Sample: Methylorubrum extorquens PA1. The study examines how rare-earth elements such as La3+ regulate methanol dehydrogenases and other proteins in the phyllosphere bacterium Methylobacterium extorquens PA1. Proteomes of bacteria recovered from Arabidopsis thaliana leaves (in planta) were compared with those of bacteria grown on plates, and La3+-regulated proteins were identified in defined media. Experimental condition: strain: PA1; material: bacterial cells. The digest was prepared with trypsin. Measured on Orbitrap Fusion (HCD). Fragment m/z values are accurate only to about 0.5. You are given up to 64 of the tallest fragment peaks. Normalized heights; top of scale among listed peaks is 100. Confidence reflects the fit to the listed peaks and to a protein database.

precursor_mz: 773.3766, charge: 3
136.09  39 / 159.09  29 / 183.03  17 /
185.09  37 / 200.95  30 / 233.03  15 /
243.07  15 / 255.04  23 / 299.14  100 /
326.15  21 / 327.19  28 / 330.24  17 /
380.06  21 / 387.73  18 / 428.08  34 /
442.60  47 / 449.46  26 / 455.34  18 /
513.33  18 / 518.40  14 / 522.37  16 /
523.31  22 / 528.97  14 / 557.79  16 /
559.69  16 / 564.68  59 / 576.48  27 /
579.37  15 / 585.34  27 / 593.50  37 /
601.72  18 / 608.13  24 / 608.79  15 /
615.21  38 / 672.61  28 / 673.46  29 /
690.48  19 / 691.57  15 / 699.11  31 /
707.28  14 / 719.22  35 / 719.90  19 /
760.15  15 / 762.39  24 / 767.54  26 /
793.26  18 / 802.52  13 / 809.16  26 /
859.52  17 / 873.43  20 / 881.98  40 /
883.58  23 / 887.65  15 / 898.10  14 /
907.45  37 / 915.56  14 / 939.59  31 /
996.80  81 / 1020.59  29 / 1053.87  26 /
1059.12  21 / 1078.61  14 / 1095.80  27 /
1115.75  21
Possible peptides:
1. YYGGC[Carbamidomethyl]QFVDIAEELAIDRAK, 90%
Modifications: carbamidomethylation on C5
Chemical formula: C103H156N26O33S
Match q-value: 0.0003
Species: Methylorubrum extorquens
Measured neutral mass: 2317.108 Da
Fragment ions: 673.46: y6; 915.56: y8; 1115.75: y10; 615.21: y11^2+; 672.61: y12^2+; 939.59: y16^2+; 996.80: y18^2+; 719.22: y19^3+; 327.19: b2; 585.34: y5-NH3; 593.50: b10-H2O^2+; 299.14: a2; 136.09: imm(Y)